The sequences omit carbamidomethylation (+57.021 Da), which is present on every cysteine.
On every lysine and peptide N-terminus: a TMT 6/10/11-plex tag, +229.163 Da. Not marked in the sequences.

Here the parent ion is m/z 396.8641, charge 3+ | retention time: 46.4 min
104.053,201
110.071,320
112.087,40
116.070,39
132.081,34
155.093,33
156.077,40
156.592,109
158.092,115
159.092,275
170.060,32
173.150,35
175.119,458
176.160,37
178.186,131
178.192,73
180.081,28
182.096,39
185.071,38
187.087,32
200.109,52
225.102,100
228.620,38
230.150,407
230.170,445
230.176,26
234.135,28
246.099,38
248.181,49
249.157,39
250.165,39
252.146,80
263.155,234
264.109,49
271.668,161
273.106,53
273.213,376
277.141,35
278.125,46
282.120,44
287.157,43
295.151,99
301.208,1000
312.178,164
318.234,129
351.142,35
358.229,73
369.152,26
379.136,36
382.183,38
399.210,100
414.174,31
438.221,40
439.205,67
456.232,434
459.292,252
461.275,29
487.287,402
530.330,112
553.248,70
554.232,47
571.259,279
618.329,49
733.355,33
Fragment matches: 175.119: y1 +R | 312.178: y2 +H | 156.592: y2++ | 399.210: y3 +S | 200.109: y3++ | 456.232: y4 +G | 228.620: y4++ | 571.259: y5 +D | 301.208: b1 +A | 487.287: b2 +W | 618.329: b3 +M | 733.355: b4 +D | 158.092: y1-NH3 | 295.151: y2-NH3 | 382.183: y3-NH3 | 438.221: y4-H2O | 439.205: y4-NH3 | 553.248: y5-H2O | 554.232: y5-NH3 | 273.213: a1 | 459.292: a2 | 264.109: internal-GSH-H2O | 282.120: internal-GSH | 104.053: immonium M | 110.071: immonium H | 112.087: immonium R-NH3 | 159.092: immonium W | 230.170: intact tag
Candidate: AWMDGSHR - very high
Molecular formula: C48[13C]4H78N15[15N]O14S
Theoretical neutral mass: 1187.5709 Da
Cleavages seen: 7 of 7
Protein: Prolow-density lipoprotein receptor-related protein 1 (LRP1, Q07954)
Neutral mass: 1187.570 Da

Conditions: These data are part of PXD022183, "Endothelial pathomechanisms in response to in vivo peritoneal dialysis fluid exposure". The origin of the sample is Homo sapiens. Micro-dissected arteriolar rings lysed in urea/thiourea/CHAPS buffer, FASP tryptic digestion, TMT 10-plex labelling, pooled, high-pH reverse-phase offline fractionation, low-pH nano-LC-MS/MS with data-dependent top-15 HCD on Orbitrap. Protease for the digest: trypsin. Instrument: Q Exactive, HCD.